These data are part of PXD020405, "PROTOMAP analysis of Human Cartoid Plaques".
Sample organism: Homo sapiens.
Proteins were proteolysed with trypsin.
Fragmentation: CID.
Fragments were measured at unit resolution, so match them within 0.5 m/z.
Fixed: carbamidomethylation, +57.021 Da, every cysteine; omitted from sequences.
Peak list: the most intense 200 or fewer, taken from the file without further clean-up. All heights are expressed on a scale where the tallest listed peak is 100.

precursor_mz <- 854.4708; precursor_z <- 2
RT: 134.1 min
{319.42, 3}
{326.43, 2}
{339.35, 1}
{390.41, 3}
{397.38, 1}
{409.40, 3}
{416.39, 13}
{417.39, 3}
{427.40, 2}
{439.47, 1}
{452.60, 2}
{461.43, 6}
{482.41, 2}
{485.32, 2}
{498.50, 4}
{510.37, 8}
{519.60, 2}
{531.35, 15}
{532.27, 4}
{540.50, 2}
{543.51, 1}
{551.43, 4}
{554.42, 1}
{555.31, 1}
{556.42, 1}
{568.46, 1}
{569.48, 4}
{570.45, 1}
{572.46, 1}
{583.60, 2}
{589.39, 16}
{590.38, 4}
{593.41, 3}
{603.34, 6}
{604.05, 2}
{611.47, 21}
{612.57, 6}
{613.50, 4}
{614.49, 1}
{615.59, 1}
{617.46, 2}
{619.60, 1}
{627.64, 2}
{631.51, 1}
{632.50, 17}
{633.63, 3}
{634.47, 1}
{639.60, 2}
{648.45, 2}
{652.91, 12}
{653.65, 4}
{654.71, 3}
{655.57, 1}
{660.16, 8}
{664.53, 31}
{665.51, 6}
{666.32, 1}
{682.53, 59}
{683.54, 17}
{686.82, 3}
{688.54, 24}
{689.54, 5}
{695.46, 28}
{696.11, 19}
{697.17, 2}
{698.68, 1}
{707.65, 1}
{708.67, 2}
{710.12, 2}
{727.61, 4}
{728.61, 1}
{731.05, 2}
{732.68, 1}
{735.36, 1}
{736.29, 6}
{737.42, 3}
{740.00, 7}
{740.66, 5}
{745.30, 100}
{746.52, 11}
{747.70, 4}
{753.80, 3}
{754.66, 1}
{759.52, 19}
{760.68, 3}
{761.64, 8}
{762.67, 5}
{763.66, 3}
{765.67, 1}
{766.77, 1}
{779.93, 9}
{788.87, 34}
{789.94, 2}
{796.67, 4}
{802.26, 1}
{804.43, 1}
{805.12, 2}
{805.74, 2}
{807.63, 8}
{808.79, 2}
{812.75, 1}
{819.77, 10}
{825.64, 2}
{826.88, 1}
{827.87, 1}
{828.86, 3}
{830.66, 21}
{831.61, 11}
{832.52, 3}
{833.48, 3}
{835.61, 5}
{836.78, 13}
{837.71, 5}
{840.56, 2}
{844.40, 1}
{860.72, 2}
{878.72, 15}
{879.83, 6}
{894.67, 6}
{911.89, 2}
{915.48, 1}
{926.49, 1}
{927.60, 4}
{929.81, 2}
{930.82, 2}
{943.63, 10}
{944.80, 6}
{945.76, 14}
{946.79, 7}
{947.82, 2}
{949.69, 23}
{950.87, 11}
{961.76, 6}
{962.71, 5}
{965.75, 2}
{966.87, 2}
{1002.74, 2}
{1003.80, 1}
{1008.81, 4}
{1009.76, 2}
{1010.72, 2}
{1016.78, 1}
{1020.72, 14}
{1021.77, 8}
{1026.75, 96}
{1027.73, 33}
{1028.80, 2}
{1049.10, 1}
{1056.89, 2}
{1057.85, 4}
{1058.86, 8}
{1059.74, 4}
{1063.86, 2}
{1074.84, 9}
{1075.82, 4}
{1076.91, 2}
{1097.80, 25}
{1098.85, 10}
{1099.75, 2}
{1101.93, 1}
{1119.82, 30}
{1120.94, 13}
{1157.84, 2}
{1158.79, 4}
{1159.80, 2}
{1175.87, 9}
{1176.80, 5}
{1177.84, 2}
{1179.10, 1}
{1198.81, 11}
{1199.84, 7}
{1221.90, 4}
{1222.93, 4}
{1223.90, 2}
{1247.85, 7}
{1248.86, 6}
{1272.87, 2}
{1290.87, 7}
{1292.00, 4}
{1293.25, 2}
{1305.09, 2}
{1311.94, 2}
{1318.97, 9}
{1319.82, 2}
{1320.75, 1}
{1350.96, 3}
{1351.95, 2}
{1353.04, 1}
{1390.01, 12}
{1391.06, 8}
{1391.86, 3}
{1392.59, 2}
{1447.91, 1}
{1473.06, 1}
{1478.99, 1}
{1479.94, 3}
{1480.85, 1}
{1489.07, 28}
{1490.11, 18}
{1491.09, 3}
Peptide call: AIPDLTAPVAAVQAAVSN
Confidence: very high
Modified residues: none
Error: +3.9 ppm
Bond coverage: 11 of 17
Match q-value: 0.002
Source protein: Vinculin (VCL, P18206)
Protein positions: 36-53
Peak annotations: 1026.75 -> y11 | 682.53 -> b7 | 1027.73 -> y11 iso1 | 664.53 -> b7-H2O | 1119.82 -> b12 | 1489.07 -> b16 | 1097.80 -> y12 | 688.54 -> y7 | 949.69 -> b10 | 830.66 -> y9 | 611.47 -> b6 | 759.52 -> y8 | 1490.11 -> b16 iso1 | 683.54 -> b7 iso1 | 589.39 -> y6 | 878.72 -> b9 | 1020.72 -> b11 | 1120.94 -> b12 iso1 | 1390.01 -> b15 | 831.61 -> y9 iso1 | 950.87 -> b10 iso1 | 1198.81 -> y13 | 1098.85 -> y12 iso1 | 1318.97 -> b14 | 1391.06 -> b15 iso1 | 1021.77 -> b11 iso1 | 510.37 -> b5 | 761.64 -> b8-H2O | 1247.85 -> b13 | 1199.84 -> y13 iso1 | 1290.87 -> a14 | 612.57 -> b6 iso1 | 1248.86 -> b13 iso1 | 461.43 -> y5 | 879.83 -> b9 iso1 | 689.54 -> y7 iso1 | 1008.81 -> y11-H2O | 590.38 -> y6 iso1 | 593.41 -> b6-H2O | 760.68 -> y8 iso1 | 319.42 -> y3 | 390.41 -> y4 | 1319.82 -> b14 iso1 | 860.72 -> b9-H2O | 1002.74 -> b11-H2O | 1003.80 -> b11-H2O iso1